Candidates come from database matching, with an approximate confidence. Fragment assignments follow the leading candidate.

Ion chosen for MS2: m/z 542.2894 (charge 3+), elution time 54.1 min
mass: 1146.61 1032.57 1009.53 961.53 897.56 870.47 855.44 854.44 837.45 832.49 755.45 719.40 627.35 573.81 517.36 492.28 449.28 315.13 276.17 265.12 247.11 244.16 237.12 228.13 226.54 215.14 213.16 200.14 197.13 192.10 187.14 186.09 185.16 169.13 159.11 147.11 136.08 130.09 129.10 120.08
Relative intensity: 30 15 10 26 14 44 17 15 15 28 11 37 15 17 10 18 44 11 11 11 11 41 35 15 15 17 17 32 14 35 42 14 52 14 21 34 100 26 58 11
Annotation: 136.08 = immonium Y; 237.12 = a2; 247.11 = b2-H2O; 265.12 = b2; 276.17 = y2; 315.13 = int. NAE; 573.81 = y10²⁺; 719.40 = y6; 832.49 = y7; 961.53 = y8; 1032.57 = y9; 1146.61 = y10
Call: YTTINAELSDLKTR
Certainty: 0.99
PTMs: none | Elemental formula: C70H117N19O25 | Error: -0.3 ppm | Matched intensity: 33% | Cleavages seen: 7 of 13 | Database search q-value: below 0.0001 | Source protein: S-layer protein (Ferpe_0956, H9UC23) | Precursor neutral mass: 1623.846 Da | Specificity: one end was not made by the enzyme

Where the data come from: Sample species: Fervidobacterium pennivorans DSM 9078. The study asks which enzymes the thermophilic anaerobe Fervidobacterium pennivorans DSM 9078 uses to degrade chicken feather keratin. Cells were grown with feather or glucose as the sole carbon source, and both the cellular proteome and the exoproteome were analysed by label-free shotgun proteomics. The sample: strain: DSM 9078; genome: CP003260. The enzyme used for digestion was trypsin. Source instrument: Orbitrap Exploris 480.